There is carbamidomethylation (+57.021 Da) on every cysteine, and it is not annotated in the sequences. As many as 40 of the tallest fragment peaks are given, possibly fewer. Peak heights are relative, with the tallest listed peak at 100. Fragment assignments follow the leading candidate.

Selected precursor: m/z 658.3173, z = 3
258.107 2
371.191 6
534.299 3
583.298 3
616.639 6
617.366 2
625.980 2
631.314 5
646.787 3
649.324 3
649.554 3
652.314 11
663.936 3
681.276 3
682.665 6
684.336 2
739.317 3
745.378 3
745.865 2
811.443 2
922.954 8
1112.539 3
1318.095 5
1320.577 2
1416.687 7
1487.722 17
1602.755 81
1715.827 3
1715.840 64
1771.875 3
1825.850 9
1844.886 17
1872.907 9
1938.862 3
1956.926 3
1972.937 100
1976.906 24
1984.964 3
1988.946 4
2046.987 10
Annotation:
258.107 → b3+
371.191 → b4+
534.299 → y4+
631.314 → y5-H2O+
649.324 → y5+
652.314 → p-H2O+++
922.954 → y15++
1416.687 → y11+
1487.722 → y12+
1602.755 → y13+
1715.840 → y14+
1844.886 → y15+
1972.937 → p+
Peptide matches:
- GAELDADHPGFK(hib)DPVYR	tentative
Observed mass: 1971.930 Da

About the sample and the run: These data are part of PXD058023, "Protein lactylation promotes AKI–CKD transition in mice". Sample from Mus musculus. Experimental condition: material: kidney. Digestion protease: trypsin. Spectra from timsTOF Pro. Multiply charged fragments may be listed at their singly charged m/z, since the data were charge-deconvoluted.